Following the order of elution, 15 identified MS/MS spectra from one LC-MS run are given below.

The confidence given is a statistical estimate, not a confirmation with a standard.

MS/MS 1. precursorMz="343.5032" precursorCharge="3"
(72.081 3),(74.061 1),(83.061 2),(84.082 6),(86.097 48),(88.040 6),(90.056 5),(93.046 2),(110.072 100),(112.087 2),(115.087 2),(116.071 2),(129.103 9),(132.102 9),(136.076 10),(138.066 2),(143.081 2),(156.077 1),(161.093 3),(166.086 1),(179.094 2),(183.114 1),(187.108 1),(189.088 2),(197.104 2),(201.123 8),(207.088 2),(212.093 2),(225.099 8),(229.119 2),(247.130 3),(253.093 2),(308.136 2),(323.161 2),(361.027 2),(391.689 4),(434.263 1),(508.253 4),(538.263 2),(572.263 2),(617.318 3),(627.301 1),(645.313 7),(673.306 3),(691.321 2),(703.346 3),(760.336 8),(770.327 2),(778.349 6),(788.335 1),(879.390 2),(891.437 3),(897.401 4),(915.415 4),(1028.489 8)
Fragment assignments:
y1 +L: 132.102
y2 +D: 247.130
y5 +YRH: 703.346
y7 +ST: 891.437
b2 +HS: 225.099
b5 +TYR: 645.313
b5++: 323.161
b6++ +H: 391.689
b7 +D: 897.401
y2-H2O: 229.119
b2-H2O: 207.088
b3-H2O: 308.136
b5-H2O: 627.301
b7-H2O: 879.390
a2: 197.104
a5: 617.318
parent: 1028.489
internal ST-CO: 161.093
internal ST: 189.088
internal HD: 253.093
internal STYR: 508.253
internal YRHD: 572.263
imm(T): 74.061
imm(L/I): 86.097
imm(D): 88.040
imm(H): 110.072
imm(R-NH3): 112.087
imm(Y): 136.076
Proposed sequence: HSTYRHDL
Posterior probability: 0.99

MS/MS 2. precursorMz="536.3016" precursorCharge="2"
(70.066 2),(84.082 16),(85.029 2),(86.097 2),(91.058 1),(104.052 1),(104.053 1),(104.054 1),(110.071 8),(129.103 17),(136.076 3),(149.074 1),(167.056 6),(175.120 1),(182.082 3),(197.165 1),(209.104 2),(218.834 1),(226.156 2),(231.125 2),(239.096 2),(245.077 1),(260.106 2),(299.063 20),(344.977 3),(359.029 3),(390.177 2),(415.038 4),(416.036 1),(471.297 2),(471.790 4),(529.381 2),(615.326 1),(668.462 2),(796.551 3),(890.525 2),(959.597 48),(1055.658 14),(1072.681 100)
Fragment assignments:
y1 +Y: 182.082
y3 +HA: 390.177
y5 +PK: 615.326
b8: 890.525
imm(P): 70.066
imm(K-NH3): 84.082
imm(L/I): 86.097
imm(H): 110.071
imm(Y): 136.076
Proposed sequence: KLQSPKHAY
Posterior probability: 0.90

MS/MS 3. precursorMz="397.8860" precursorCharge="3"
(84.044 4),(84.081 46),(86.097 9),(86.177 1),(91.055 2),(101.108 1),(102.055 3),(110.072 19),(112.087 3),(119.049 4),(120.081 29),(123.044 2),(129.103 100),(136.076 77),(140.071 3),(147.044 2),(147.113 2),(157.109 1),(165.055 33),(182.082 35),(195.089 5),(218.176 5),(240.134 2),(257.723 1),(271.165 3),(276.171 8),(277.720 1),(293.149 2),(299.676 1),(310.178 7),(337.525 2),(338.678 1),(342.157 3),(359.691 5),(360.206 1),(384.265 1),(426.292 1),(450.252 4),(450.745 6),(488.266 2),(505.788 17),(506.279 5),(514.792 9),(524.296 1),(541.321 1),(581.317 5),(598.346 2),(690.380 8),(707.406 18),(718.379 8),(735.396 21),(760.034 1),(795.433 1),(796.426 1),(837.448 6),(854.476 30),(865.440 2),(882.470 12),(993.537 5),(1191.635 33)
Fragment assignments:
y1 +Y: 182.082
y2 +K: 310.178
b3 +RLR: 426.292
b4 +D: 541.321
b4++: 271.165
b5 +G: 598.346
b5++: 299.676
b6 +H: 735.396
b7 +F: 882.470
b8++ +K: 505.788
y2-NH3: 293.149
b4-NH3: 524.296
b5-NH3: 581.317
b6-NH3: 718.379
b6-NH3++: 359.691
b7-NH3: 865.440
b8-NH3: 993.537
a6: 707.406
a7: 854.476
parent: 1191.635
internal GH: 195.089
internal FK: 276.171
internal GHF: 342.157
imm(K-NH3): 84.081
imm(L/I): 86.097
imm(K): 101.108
imm(H): 110.072
imm(R-NH3): 112.087
imm(F): 120.081
imm(Y): 136.076
Proposed sequence: RLRDGHFKY
Posterior probability: 0.99

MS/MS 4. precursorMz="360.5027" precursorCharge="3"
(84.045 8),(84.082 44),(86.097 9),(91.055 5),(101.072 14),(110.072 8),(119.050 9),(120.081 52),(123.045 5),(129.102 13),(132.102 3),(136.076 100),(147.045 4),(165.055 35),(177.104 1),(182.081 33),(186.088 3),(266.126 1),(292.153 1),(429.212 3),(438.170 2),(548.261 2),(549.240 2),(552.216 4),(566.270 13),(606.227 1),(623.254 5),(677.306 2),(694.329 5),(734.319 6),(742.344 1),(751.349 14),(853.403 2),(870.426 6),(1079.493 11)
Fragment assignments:
y1 +Y: 182.081
b4: 429.212
b5 +H: 566.270
b6 +Q: 694.329
b7 +G: 751.349
b5-H2O: 548.261
b5-NH3: 549.240
b6-NH3: 677.306
b7-NH3: 734.319
parent: 1079.493
internal AN: 186.088
internal HQ: 266.126
imm(Q-NH3): 84.045
imm(K-NH3): 84.082
imm(Q): 101.072
imm(H): 110.072
imm(F): 120.081
imm(Y): 136.076
Proposed sequence: KANDHQGFY
Posterior probability: 0.99

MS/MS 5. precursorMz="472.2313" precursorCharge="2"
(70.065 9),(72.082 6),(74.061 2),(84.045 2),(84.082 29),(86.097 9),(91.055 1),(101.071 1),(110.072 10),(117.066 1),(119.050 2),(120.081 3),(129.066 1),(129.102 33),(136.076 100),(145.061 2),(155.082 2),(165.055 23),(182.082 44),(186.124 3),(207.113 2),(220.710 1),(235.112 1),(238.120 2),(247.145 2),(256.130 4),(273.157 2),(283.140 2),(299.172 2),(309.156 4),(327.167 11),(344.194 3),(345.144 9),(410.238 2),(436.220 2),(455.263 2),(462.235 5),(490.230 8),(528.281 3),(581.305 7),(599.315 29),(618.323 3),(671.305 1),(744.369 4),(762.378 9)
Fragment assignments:
y1 +Y: 182.082
y2 +Y: 345.144
y6: 671.305
b2 +SG: 145.061
b3 +K: 273.157
b6 +PGT: 528.281
b7 +A: 599.315
b8 +Y: 762.378
b3-NH3: 256.130
b7-H2O: 581.305
b8-H2O: 744.369
a2: 117.066
internal PG: 155.082
internal GK: 186.124
internal PGTA: 327.167
internal PGTAY: 490.230
imm(P): 70.065
imm(T): 74.061
imm(K-NH3): 84.082
imm(Y): 136.076
Proposed sequence: SGKPGTAYY
Posterior probability: 0.99

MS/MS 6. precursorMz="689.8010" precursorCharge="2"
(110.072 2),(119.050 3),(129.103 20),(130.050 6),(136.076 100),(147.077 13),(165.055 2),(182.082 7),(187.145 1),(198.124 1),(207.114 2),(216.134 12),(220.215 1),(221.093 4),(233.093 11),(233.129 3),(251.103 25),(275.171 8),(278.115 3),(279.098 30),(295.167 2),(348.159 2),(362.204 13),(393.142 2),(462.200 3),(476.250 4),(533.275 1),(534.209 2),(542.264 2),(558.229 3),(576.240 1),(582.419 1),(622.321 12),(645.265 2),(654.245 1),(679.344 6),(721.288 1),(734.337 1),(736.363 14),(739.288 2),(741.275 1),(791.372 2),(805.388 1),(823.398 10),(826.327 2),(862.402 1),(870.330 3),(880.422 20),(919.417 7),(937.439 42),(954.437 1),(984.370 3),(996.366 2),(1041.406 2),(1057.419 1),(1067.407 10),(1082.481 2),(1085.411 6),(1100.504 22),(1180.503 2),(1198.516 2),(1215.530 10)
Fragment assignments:
y1 +Q: 147.077
y2 +K: 275.171
y3 +S: 362.204
y5 +PY: 622.321
y6 +G: 679.344
y7 +G: 736.363
y8 +S: 823.398
y9 +G: 880.422
y10 +G: 937.439
y11 +Y: 1100.504
y12 +D: 1215.530
b2 +YD: 279.098
y1-NH3: 130.050
y8-H2O: 805.388
y9-H2O: 862.402
a2: 251.103
internal SK-H2O: 198.124
internal SK: 216.134
internal YG: 221.093
internal YGG: 278.115
internal PYS: 348.159
internal DYGG: 393.142
internal PYSK: 476.250
imm(Y): 136.076
Proposed sequence: YDYGGSGGPYSKQ
Posterior probability: 0.99

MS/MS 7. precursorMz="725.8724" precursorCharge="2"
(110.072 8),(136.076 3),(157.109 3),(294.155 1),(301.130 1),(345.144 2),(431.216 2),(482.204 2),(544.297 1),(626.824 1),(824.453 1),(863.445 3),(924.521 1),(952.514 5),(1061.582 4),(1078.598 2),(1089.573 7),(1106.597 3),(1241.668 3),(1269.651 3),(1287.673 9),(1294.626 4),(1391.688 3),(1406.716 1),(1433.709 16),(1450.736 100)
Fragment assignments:
y2 +YY: 345.144
y3 +H: 482.204
y9: 1294.626
b8: 1106.597
b9 +Y: 1269.651
b6-NH3: 824.453
b7-NH3: 952.514
b8-NH3: 1089.573
b9-NH3++: 626.824
a8: 1078.598
a9: 1241.668
parent: 1450.736
imm(H): 110.072
imm(Y): 136.076
Proposed sequence: RWIRTQQHYY
Posterior probability: 0.90

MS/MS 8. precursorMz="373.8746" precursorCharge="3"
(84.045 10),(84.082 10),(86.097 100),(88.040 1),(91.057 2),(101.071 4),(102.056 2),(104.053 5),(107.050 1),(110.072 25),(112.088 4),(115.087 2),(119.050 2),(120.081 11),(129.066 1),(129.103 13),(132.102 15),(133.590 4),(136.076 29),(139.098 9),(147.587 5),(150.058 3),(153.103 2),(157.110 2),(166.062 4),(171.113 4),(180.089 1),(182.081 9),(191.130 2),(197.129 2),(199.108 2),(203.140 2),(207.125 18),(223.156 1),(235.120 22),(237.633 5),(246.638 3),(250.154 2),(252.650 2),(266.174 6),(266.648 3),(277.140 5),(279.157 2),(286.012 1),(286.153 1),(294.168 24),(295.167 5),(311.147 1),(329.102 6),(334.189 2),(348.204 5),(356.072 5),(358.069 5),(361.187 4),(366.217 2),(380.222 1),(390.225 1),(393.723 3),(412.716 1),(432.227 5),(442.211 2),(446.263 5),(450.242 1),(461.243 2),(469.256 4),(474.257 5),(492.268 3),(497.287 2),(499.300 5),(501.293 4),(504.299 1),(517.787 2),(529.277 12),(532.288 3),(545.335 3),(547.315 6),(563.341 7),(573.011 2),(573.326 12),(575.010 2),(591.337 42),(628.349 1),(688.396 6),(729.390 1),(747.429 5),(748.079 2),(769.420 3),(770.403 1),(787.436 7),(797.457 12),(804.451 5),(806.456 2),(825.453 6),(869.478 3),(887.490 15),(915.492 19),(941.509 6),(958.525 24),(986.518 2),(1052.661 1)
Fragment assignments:
y1 +Y: 182.081
y2 +L: 295.167
y3 +H: 432.227
y4 +P: 529.277
y5 +V: 628.349
y6 +T: 729.390
b2 +RH: 294.168
b2++: 147.587
b4 +PT: 492.268
b4++: 246.638
b5 +V: 591.337
b6 +P: 688.396
b7 +H: 825.453
b2-NH3: 277.140
b4-H2O: 474.257
b4-H2O++: 237.633
b5-H2O: 573.326
a2: 266.174
a5: 563.341
a7: 797.457
internal PT-CO: 171.113
internal VP: 197.129
internal PT: 199.108
internal HP-CO: 207.125
internal HP: 235.120
internal VPH: 334.189
internal PHL: 348.204
internal PTVPH: 532.288
imm(L/I): 86.097
imm(H): 110.072
imm(R-NH3): 112.088
imm(Y): 136.076
Proposed sequence: RHPTVPHLY
Posterior probability: 0.99

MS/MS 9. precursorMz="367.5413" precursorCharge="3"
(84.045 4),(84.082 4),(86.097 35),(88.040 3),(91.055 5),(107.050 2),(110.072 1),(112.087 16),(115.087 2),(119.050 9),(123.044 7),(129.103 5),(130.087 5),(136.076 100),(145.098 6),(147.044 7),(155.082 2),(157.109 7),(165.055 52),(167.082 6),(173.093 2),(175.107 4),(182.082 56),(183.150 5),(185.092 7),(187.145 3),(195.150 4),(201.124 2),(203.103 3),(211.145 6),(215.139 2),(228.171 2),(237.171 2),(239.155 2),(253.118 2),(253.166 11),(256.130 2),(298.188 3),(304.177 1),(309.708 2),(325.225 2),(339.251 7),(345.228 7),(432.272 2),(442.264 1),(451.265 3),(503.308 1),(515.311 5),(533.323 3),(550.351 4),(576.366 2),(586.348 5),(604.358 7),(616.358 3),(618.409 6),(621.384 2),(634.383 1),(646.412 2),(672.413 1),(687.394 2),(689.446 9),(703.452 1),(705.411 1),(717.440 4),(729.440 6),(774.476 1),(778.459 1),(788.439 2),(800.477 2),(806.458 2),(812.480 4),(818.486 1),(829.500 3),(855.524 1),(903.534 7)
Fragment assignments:
y1 +Y: 182.082
y2 +A: 253.118
b2 +RF: 304.177
b3 +K: 432.272
b4 +T: 533.323
b4-H2O: 515.311
b6-H2O: 729.440
b8-H2O++: 451.265
internal TA-CO: 145.098
internal TA-H2O: 155.082
internal TA: 173.093
internal TT-CO: 175.107
internal TT-H2O: 185.092
internal TI-CO: 187.145
internal TT: 203.103
internal TI: 215.139
imm(K-NH3): 84.082
imm(L/I): 86.097
imm(R-NH3): 112.087
imm(Y): 136.076
Proposed sequence: RFKTITTAY
Posterior probability: 0.99

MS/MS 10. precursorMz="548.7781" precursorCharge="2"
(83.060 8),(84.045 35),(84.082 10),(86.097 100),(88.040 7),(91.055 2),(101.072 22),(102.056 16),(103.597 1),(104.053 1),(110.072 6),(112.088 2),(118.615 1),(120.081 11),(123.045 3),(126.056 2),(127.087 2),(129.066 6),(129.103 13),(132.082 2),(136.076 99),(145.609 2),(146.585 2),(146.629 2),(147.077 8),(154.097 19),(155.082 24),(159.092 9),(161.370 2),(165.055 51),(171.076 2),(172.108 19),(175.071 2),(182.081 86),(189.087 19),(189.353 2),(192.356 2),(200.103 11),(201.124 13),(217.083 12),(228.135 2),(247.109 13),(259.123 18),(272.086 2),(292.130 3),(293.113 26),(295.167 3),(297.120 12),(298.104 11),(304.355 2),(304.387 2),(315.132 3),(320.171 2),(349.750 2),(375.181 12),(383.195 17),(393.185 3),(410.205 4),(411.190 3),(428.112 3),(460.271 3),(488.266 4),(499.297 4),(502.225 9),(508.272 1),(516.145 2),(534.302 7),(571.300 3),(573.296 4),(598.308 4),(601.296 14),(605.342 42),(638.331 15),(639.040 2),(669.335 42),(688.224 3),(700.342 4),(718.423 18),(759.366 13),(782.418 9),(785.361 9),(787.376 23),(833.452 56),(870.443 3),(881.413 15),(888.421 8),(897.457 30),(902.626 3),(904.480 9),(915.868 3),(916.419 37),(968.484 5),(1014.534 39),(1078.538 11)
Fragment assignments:
y1 +Y: 182.081
y2 +L: 295.167
y4 +RM[Oxidation]: 598.308
y5 +A: 669.335
y6 +I: 782.418
y7 +D: 897.457
y8 +A: 968.484
b2 +QA: 200.103
b3 +D: 315.132
y4-CH4SO: 534.302
y5-CH4SO: 605.342
y6-CH4SO: 718.423
y6-NH3++: 383.195
y7-CH4SO: 833.452
b3-H2O: 297.120
b3-NH3: 298.104
b4-H2O: 410.205
b4-NH3: 411.190
b6-NH3: 638.331
b7-NH3: 785.361
b7-NH3++: 393.185
a1: 101.072
a2: 172.108
internal ARM[Oxidation]: 375.181
internal IARM[Oxidation]: 488.266
imm(Q-NH3): 84.045
imm(L/I): 86.097
imm(D): 88.040
imm(M): 104.053
imm(R-NH3): 112.088
imm(Y): 136.076
Proposed sequence: QADIARM[Oxidation]LY
Posterior probability: 0.99
Likely interfering peptide: SEERVWEY/2 at m/z 549.25, with b2 217.083, b4 502.225, b5 601.296, b6 787.376, y6 881.413, b7 916.419

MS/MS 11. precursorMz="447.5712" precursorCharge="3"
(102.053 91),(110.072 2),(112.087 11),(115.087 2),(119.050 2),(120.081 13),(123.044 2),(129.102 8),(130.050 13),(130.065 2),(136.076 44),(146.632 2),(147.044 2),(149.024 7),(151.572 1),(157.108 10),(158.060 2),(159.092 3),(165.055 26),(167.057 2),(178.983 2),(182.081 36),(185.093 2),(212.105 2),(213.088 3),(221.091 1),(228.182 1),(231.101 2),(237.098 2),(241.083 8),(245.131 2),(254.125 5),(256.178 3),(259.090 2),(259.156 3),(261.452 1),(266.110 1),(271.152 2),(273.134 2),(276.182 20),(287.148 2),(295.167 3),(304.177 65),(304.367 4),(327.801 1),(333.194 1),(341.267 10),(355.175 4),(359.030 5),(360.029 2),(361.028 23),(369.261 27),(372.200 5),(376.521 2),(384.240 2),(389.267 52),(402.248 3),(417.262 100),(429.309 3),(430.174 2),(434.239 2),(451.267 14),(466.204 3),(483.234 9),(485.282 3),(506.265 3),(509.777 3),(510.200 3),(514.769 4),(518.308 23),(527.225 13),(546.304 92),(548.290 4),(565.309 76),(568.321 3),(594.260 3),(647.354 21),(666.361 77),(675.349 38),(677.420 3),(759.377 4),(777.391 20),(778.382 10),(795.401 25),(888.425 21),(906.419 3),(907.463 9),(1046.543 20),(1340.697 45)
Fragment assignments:
y1 +Y: 182.081
y2 +L: 295.167
y3 +R: 451.267
y4 +N: 565.309
y5 +T: 666.361
y6 +E: 795.401
b2 +RF: 304.177
b3 +L: 417.262
b4 +E: 546.304
b5 +E: 675.349
b8 +TNR: 1046.543
y3-NH3: 434.239
y4-NH3: 548.290
y6-H2O: 777.391
y6-NH3: 778.382
b2-NH3: 287.148
b6-NH3: 759.377
b8-H2O++: 514.769
a2: 276.182
a3: 389.267
a4: 518.308
a5: 647.354
parent: 1340.697
internal NR: 271.152
internal TNR: 372.200
internal TNRL: 485.282
imm(R-NH3): 112.087
imm(F): 120.081
imm(Y): 136.076
Proposed sequence: RFLEETNRLY
Posterior probability: 0.99

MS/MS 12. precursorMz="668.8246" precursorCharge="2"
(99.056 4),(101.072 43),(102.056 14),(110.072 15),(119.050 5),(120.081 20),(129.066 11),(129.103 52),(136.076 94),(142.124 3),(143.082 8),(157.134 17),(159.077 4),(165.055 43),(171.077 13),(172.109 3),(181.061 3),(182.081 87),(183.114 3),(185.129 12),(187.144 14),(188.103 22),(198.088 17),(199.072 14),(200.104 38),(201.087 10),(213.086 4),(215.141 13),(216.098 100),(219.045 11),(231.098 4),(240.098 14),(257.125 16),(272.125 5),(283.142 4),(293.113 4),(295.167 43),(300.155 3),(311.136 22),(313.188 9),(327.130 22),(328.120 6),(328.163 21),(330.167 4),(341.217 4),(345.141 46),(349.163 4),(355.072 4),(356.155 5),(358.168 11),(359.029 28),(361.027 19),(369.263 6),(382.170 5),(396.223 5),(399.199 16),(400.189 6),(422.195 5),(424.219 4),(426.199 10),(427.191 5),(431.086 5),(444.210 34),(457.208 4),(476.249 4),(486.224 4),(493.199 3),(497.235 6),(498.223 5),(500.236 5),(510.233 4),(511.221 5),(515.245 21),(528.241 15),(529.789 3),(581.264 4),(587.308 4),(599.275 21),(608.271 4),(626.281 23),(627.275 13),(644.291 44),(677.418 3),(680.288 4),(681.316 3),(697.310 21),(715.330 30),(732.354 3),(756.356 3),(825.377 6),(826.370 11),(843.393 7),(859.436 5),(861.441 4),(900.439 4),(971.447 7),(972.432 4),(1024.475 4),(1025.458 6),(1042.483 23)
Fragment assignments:
y1 +Y: 182.081
y2 +L: 295.167
b2 +NT: 216.098
b3 +E: 345.141
b4 +V: 444.210
b5 +A: 515.245
b6 +E: 644.291
b7 +A: 715.330
b8 +Q: 843.393
b9 +Q: 971.447
b10 +A: 1042.483
y4-H2O: 476.249
b2-H2O: 198.088
b2-NH3: 199.072
b3-H2O: 327.130
b4-H2O: 426.199
b5-H2O: 497.235
b5-NH3: 498.223
b6-H2O: 626.281
b7-H2O: 697.310
b8-H2O: 825.377
b10-H2O: 1024.475
b10-NH3: 1025.458
a2: 188.103
internal AL-CO: 157.134
internal AQ-CO: 172.109
internal AL: 185.129
internal AQ: 200.104
internal AE: 201.087
internal TE-H2O: 213.086
internal TE: 231.098
internal QQ: 257.125
internal AEA: 272.125
internal EVA: 300.155
internal QAL: 313.188
internal AQQ: 328.163
internal TEV: 330.167
internal AQQA: 399.199
internal EAQQ: 457.208
imm(Q): 101.072
imm(E): 102.056
imm(Y): 136.076
Proposed sequence: NTEVAEAQQALY
Posterior probability: 0.99

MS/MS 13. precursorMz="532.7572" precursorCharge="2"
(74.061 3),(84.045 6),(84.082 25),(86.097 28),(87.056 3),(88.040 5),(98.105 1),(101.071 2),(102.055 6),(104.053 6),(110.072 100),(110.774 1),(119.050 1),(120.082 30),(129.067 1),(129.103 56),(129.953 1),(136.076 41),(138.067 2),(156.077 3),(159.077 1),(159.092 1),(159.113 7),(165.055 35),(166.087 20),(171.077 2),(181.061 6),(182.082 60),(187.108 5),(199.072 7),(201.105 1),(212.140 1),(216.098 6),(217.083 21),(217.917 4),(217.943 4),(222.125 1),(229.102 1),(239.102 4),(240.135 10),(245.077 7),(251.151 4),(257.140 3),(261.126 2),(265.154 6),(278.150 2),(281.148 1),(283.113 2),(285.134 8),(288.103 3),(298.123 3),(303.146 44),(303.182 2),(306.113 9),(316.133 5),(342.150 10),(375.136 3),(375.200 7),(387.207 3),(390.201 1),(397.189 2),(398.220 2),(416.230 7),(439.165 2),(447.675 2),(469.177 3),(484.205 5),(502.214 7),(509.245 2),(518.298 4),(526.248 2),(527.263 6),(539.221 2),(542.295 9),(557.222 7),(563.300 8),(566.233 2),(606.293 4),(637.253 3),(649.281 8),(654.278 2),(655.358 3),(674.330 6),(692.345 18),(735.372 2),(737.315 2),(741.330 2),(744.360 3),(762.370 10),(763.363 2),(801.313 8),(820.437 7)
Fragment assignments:
y1 +F: 166.087
y2 +H: 303.146
y3 +I: 416.230
y4 +F: 563.300
y5 +E: 692.345
y6 +K: 820.437
b2 +DE: 245.077
b4 +KE: 502.214
b5 +F: 649.281
b6 +I: 762.370
y2-H2O: 285.134
y3-H2O: 398.220
y5-H2O: 674.330
b4-H2O: 484.205
b6-H2O: 744.360
a1: 88.040
a2: 217.083
internal IH: 251.151
internal EFI: 390.201
internal KEFI: 518.298
internal EFIH: 527.263
imm(E-H2O): 84.045
imm(K-NH3): 84.082
imm(L/I): 86.097
imm(E): 102.055
imm(H): 110.072
imm(F): 120.082
Proposed sequence: DEKEFIHF
Posterior probability: 0.99

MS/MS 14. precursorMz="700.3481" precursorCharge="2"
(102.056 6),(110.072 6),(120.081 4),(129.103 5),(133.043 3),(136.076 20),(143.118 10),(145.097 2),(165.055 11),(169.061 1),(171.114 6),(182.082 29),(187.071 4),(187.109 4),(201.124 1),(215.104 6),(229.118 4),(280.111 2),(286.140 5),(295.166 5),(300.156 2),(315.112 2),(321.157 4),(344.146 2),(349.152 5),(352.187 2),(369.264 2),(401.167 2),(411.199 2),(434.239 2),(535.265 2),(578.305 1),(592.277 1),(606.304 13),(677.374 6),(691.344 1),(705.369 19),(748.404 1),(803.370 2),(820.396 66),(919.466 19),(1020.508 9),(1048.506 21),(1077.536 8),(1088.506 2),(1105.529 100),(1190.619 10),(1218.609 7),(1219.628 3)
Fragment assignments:
y1 +Y: 182.082
y2 +L: 295.166
y3 +G: 352.187
b4: 535.265
b5 +A: 606.304
b6 +V: 705.369
b7 +D: 820.396
b8 +V: 919.466
b9 +E: 1048.506
b10 +G: 1105.529
b11 +L: 1218.609
b7-NH3: 803.370
b10-NH3: 1088.506
a5: 578.305
a6: 677.374
a9: 1020.508
a10: 1077.536
a11: 1190.619
parent-H2O++: 691.344
internal AV-CO: 143.118
internal EG-H2O: 169.061
internal AV: 171.114
internal EG: 187.071
internal VD-CO: 187.109
internal VE-CO: 201.124
internal VD: 215.104
internal VE: 229.118
internal AVD: 286.140
internal EGL: 300.156
internal DVE: 344.146
internal YNA: 349.152
internal DVEG: 401.167
imm(E): 102.056
imm(Y): 136.076
Proposed sequence: RTYNAVDVEGLY
Posterior probability: 0.99

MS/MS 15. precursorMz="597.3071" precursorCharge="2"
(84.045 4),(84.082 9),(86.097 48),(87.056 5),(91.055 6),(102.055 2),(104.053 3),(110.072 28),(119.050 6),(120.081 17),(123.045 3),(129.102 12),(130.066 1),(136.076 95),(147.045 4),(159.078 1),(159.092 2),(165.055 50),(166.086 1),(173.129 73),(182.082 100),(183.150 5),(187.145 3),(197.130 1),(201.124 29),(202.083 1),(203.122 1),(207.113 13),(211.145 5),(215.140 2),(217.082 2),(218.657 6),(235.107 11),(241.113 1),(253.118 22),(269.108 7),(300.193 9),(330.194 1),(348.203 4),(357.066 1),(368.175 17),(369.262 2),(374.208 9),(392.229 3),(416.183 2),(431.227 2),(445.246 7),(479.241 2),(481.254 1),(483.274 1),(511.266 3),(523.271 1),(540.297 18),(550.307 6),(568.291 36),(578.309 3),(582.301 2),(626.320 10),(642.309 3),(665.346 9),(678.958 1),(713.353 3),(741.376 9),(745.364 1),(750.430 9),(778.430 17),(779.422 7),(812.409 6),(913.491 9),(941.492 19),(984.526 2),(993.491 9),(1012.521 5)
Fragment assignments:
y1 +Y: 182.082
y2 +A: 253.118
y3 +Y: 416.183
y5 +PI: 626.320
y8 +VMH: 993.491
b2 +SL: 201.124
b3 +V: 300.193
b5 +MH: 568.291
b6 +P: 665.346
b7 +I: 778.430
b8 +Y: 941.492
b9 +A: 1012.521
y2-H2O: 235.107
a2: 173.129
a5: 540.297
a7: 750.430
internal PI-CO: 183.150
internal PI: 211.145
internal MH-CO: 241.113
internal MH: 269.108
internal HPI: 348.203
internal VMH: 368.175
internal PIY: 374.208
internal PIYA: 445.246
internal MHPI: 479.241
internal HPIY: 511.266
imm(L/I): 86.097
imm(M): 104.053
imm(H): 110.072
imm(Y): 136.076
Proposed sequence: SLVMHPIYAY
Posterior probability: 0.99

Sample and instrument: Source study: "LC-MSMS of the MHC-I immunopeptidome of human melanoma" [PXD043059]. The sample derives from Homo sapiens. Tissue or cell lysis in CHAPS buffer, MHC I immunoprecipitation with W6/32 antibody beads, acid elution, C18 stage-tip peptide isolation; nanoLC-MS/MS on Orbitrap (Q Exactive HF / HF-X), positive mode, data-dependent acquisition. The sample: extract: MHC class I immunoprecipitated peptides. No digest: the peptides were measured without adding a protease.